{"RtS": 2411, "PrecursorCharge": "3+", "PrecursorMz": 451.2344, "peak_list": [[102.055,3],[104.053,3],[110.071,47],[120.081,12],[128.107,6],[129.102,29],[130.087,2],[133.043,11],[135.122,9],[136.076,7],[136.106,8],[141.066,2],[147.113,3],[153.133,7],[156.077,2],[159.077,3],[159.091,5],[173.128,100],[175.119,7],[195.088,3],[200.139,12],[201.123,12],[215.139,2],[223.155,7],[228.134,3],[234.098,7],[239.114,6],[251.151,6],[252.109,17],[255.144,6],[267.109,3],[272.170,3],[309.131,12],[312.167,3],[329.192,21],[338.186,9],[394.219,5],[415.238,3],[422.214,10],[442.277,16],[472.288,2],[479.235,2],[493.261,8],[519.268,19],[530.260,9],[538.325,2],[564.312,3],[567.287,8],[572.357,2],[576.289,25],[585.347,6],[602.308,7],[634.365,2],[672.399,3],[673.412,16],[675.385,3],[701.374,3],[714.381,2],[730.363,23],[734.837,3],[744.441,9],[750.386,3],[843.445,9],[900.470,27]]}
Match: SIGGHGLGAC[+57.0215]LGPR
Posterior probability: 99%
PTMs: carbamidomethylation on C10; Matched intensity: 60%; Bonds covered: 10 of 13; Source protein: Filamin-C (FLNC, Q14315); Location: 1644-1657; Precursor neutral mass: 1350.681 Da; Stretches of unproven order: S1-I2, G8-A9
What each peak is:
y1: 175.12
y2: 272.17
y3: 329.19
y4: 442.28
y5: 602.31
y7: 730.36
y8: 843.45
y9: 900.47
y10^2: 519.27
y12^2: 576.29
b2: 201.12
b9: 750.39
y2-NH3: 255.14
y3-NH3: 312.17
a2: 173.13
internal GH: 195.09
internal IGG: 228.13
internal GGH: 252.11
internal GGHG: 309.13
imm. H: 110.07
imm. C(cam): 133.04

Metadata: Sample organism: Homo sapiens. Steady-state SILAC comparison of autophagy-deficient (Atg5 knockout) and wild-type primary human fibroblasts. Heavy-labeled wild-type cells with vector were mixed 1:1 with unlabeled Atg5-/- cells from quiescent cultures, then fractionated and analyzed by LC-MS/MS. Recorded for this sample: run type: fraction series; material: primary fibroblasts, quiescent; genotype: mixed 1:1: Atg5 knockout and wild type with vector; method: SILAC 13C6 Arg/Lys heavy (wild type) vs light (Atg5-/-), high-pH fractionation, Q Exactive; silac mix: heavy wild type plus vector, light Atg5-/-; fraction: fraction 6. MS2 fragmentation method: HCD.